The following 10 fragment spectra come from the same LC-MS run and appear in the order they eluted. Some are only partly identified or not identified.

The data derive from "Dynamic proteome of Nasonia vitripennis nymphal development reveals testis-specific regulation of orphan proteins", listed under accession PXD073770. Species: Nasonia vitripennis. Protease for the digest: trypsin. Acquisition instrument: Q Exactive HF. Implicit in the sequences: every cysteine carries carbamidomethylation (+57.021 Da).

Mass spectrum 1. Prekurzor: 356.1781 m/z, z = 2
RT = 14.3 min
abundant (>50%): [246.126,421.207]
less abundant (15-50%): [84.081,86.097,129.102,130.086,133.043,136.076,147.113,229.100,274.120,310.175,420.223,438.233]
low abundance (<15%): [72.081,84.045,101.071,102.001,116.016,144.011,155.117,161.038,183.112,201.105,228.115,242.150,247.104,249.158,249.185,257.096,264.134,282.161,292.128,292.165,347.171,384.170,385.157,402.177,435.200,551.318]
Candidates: no peptide assigned

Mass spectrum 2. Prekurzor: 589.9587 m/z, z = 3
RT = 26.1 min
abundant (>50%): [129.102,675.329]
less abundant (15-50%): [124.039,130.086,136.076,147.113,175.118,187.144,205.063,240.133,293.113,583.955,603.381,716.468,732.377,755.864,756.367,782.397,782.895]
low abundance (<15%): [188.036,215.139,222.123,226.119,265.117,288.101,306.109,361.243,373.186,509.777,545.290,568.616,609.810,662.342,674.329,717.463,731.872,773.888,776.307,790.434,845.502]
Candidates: no confident match

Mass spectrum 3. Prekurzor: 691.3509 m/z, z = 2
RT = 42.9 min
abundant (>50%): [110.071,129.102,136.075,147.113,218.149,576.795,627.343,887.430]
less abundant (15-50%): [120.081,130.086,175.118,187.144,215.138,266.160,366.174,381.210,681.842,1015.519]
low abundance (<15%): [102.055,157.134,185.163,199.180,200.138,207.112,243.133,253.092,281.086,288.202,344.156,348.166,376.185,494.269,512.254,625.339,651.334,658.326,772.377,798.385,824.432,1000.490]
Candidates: unidentified
Some peaks fit a peptide that may have been co-isolated: LDHKFDLMYAK, charge 2, m/z 690.85; its peaks: y1 147.113, y2 218.149, b3 366.174, y3 381.210, b4 494.269, y4 512.254, y5 625.339, y7 887.430, b8 1000.490

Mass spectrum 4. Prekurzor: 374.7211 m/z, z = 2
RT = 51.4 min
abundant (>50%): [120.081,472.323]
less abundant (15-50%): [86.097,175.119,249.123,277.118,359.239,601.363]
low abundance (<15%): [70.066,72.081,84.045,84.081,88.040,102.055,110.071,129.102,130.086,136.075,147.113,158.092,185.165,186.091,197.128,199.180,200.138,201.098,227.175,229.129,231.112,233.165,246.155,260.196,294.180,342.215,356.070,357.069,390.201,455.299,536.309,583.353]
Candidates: unassigned

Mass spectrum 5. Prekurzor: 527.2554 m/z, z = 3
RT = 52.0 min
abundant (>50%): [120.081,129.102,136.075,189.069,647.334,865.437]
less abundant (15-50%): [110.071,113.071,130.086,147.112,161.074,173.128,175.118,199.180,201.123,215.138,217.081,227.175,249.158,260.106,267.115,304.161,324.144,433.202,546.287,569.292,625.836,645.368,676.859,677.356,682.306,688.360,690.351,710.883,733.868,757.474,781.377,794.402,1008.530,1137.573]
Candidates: no reliable match
Some peaks fit a peptide that may have been co-isolated: GMAFTIEER, charge 2, m/z 527.25; its peaks: y1 175.118, b2 189.069, b3 260.106, y2 304.161, y3 433.202, y4 546.287, y5 647.334, y6 794.402, y7 865.437

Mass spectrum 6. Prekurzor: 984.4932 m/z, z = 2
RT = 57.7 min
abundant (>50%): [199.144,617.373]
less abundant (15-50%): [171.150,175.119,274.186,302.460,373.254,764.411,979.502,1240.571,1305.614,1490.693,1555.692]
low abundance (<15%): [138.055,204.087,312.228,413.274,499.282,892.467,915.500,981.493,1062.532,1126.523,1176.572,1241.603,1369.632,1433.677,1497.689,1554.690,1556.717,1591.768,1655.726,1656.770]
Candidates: unidentified
Some peaks fit a peptide that may have been co-isolated: VVLTGGAENM[Oxidation]SQM[Oxidation]PFVVR, charge 2, m/z 983.99; its peaks: y1 175.119, b2 199.144, y2 274.186, b3 312.228, y3 373.254, b4 413.274, y5 617.373, y6 764.411, y7 892.467, y8 979.502, y11 1369.632, y13 1497.689

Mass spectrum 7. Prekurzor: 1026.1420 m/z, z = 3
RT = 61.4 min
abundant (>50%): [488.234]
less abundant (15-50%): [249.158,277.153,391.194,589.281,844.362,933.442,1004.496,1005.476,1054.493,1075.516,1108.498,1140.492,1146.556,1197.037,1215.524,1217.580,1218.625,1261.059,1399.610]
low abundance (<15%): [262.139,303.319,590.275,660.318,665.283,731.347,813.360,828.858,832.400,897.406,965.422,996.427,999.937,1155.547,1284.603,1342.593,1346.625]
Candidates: none found

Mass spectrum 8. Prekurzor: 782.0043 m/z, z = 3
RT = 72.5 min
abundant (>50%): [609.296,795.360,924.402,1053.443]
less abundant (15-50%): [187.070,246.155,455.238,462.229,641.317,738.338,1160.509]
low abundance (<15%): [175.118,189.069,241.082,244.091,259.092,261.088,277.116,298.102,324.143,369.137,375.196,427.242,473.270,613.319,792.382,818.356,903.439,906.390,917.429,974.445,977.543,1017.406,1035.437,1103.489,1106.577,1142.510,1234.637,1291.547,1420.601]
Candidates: not identified

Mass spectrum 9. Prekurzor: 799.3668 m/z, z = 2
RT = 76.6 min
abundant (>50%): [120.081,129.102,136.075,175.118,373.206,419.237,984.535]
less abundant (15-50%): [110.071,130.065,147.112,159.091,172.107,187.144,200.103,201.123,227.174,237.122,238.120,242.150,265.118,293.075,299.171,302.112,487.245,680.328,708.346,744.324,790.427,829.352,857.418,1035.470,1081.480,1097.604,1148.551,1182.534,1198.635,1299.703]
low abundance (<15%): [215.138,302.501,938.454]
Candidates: no peptide assigned

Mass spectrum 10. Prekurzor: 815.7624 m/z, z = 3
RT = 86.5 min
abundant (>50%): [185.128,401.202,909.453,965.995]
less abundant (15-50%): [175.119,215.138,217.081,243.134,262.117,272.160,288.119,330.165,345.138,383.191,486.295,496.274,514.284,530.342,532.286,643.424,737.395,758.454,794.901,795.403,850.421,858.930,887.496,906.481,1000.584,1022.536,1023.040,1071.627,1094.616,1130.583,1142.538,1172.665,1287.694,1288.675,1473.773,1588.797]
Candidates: no reliable match